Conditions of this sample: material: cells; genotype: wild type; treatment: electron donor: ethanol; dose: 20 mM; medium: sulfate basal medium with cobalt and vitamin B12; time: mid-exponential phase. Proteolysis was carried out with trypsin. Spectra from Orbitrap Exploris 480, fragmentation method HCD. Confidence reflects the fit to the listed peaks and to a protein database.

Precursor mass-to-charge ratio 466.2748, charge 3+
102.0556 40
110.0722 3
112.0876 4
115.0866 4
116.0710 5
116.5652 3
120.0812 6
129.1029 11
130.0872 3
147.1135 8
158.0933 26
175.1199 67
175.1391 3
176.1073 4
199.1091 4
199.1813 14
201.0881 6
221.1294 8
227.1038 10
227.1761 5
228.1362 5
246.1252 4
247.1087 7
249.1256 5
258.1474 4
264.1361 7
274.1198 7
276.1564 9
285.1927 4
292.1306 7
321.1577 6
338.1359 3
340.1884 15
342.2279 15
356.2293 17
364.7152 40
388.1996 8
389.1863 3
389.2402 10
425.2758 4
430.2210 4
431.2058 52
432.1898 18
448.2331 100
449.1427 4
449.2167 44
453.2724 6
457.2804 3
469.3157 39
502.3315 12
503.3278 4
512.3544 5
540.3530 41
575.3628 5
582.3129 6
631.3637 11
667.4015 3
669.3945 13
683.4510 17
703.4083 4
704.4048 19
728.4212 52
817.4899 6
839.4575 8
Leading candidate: KGVALAEPELIEK [0.99]
PTMs: none
Chemical formula: C63H109N15O20
Calculated monoisotopic mass: 1395.7973 Da
Mass error: +3.7 ppm
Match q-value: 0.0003
Neutral mass: 1395.803 Da
Residues the ladder does not order: K1-V3, E9-L10
Peaks accounted for:
102.0556 40 imm(E)
110.0722 3 ?
112.0876 4 ?
115.0866 4 ?
116.0710 5 ?
116.5652 3 ?
120.0812 6 ?
129.1029 11 y1-H2O
130.0872 3 y1-NH3
147.1135 8 y1
158.0933 26 ?
175.1199 67 ?
175.1391 3 ?
176.1073 4 ?
199.1091 4 ?
199.1813 14 ?
201.0881 6 ?
221.1294 8 ?
227.1038 10 ?
227.1761 5 ?
228.1362 5 GVA internal
246.1252 4 ?
247.1087 7 ?
249.1256 5 ?
258.1474 4 y2-H2O
264.1361 7 ?
274.1198 7 ?
276.1564 9 y2
285.1927 4 b3
292.1306 7 ?
321.1577 6 ?
338.1359 3 ?
340.1884 15 PEL internal
342.2279 15 ?
356.2293 17 b4
364.7152 40 y6²⁺
388.1996 8 ?
389.1863 3 ?
389.2402 10 y3
425.2758 4 ?
430.2210 4 ?
431.2058 52 ?
432.1898 18 ?
448.2331 100 ?
449.1427 4 ?
449.2167 44 ?
453.2724 6 PELI internal
457.2804 3 ?
469.3157 39 b5
502.3315 12 ?
503.3278 4 ?
512.3544 5 a6
540.3530 41 b6
575.3628 5 ?
582.3129 6 PELIE internal
631.3637 11 y5
667.4015 3 ?
669.3945 13 b7
683.4510 17 ?
703.4083 4 ?
704.4048 19 ?
728.4212 52 y6
817.4899 6 ?
839.4575 8 y7-H2O